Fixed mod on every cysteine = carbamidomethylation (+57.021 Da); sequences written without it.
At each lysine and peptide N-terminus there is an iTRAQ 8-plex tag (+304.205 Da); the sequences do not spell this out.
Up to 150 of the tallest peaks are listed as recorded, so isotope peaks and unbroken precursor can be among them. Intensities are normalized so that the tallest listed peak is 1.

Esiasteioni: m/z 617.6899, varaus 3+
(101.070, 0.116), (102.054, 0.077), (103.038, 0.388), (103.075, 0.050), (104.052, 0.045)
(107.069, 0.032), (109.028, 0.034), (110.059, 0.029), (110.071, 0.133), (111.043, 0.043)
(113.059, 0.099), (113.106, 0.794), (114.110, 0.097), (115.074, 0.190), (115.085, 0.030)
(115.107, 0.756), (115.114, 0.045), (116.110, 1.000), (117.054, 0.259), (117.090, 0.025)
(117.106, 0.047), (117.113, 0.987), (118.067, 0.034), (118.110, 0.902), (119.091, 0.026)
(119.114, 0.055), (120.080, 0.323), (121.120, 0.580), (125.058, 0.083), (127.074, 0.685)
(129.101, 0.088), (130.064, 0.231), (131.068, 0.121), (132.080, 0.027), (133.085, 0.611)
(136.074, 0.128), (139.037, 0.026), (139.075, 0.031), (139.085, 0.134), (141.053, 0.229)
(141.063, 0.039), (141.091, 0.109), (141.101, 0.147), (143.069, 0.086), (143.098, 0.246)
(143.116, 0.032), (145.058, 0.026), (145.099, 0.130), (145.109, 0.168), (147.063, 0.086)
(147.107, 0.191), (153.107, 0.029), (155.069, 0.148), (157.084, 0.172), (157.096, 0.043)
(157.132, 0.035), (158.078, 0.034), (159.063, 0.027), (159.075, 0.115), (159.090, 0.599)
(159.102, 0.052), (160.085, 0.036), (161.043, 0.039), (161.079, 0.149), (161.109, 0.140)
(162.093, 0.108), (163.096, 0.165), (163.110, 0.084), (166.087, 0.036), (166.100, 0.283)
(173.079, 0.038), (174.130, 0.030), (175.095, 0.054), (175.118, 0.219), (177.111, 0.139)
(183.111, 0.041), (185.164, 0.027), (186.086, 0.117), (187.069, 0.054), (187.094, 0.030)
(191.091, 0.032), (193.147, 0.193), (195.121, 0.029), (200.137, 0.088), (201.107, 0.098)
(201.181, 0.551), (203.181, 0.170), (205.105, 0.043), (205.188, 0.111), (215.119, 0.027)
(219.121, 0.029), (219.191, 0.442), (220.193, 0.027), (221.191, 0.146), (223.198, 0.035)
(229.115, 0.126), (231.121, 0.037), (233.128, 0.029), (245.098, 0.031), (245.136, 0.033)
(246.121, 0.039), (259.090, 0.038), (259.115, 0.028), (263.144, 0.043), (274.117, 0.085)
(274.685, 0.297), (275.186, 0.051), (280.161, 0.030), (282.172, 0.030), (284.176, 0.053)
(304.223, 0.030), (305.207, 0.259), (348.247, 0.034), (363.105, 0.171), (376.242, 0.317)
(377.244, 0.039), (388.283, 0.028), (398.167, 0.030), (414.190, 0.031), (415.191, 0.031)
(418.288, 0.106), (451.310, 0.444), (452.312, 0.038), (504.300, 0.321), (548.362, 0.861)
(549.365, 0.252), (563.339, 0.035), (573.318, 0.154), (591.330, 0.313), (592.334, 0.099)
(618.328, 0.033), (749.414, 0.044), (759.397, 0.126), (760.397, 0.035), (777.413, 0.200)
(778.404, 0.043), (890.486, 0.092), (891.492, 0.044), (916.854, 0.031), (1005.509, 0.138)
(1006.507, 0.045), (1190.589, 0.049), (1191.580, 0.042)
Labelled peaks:
y1 +K	451.310
y2 +P	548.362
y2^2	274.685
b1 +A	376.242
b2 +Q	504.300
b3 +S	591.330
b4 +W	777.413
b5 +L	890.486
b6 +D	1005.509
b8 +AN	1190.589
b3-H2O	573.318
b4-H2O	759.397
a1	348.247
a3	563.339
a4	749.414
LDAN internal	414.190
WLD internal	415.191
imm Q	101.070
imm W	159.090
intact tag	305.207
reporter	113.106
reporter	114.110
reporter	115.107
reporter	115.114
reporter	116.110
reporter	117.106
reporter	117.113
reporter	118.110
reporter	119.114
reporter	121.120
y2^2 iso1	275.186
b1 iso1	377.244
y1 iso1	452.312
y2 iso1	549.365
b3 iso1	592.334
b4-H2O iso1	760.397
b5 iso1	891.492
b6 iso1	1006.507
Peptide: AQSWLDANLPK
Reliability: almost certain, 99%
PTMs: only the fixed ones
Formula: C70[13C]14H135N21[15N]2O23
Calculated mass: 1850.0512 Da
Precursor error: -1.8 ppm
Matched intensity: 48%
Bonds covered: 9 of 10
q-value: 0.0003
Protein: Hsc70Cb, isoform G (Hsp110, M9MSL3)
Residues: 738-748
Protein's organism: Drosophila melanogaster
Measured neutral mass: 1850.048 Da

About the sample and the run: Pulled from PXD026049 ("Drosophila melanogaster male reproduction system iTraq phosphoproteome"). Biological source: Drosophila melanogaster. Sample conditions: material: male reproductive system (testis, accessory gland, ejaculatory duct, ejaculatory bulb); extract: TiO2 phosphopeptide enrichment; mixed conditions: Wolbachia wMel-infected and uninfected males, 3 replicates each. Digestion was done with trypsin. For these measurements the instrument was Q Exactive HF and fragmentation was done by HCD.